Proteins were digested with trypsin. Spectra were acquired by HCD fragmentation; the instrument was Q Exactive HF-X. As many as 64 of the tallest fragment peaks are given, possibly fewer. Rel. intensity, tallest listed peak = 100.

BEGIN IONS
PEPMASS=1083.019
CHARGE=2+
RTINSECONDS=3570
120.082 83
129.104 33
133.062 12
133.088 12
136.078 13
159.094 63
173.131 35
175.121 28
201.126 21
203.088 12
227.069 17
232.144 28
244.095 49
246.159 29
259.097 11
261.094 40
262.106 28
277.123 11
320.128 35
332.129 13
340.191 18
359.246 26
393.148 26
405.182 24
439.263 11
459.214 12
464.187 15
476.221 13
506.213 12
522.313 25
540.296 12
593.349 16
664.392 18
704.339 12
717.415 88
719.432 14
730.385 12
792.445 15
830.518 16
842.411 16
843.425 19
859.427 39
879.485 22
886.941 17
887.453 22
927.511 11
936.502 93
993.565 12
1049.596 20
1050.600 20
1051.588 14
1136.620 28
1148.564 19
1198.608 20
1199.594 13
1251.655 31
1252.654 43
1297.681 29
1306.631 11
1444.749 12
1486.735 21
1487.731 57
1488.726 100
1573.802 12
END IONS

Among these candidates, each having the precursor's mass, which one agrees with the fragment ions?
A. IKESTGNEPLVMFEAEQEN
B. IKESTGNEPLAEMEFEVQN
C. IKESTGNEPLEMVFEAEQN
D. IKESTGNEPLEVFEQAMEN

Answer D: IKESTGNEPLEVFEQAMEN. b and y ions with a match: 4 for A, 3 for B, 4 for C and 11 for D.

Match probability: 0.99
Ions assigned:
133.062 → y1
262.106 → y2
393.148 → y3
464.187 → y4
730.385 → b7
859.427 → b8
1198.608 → b11
1297.681 → b12
1444.749 → b13
1573.802 → b14
886.941 → b16++
244.095 → y2-H2O
332.129 → int. AME
340.191 → int. EPL
405.182 → int. FEQ
439.263 → int. PLEV
476.221 → int. FEQA
120.082 → immonium F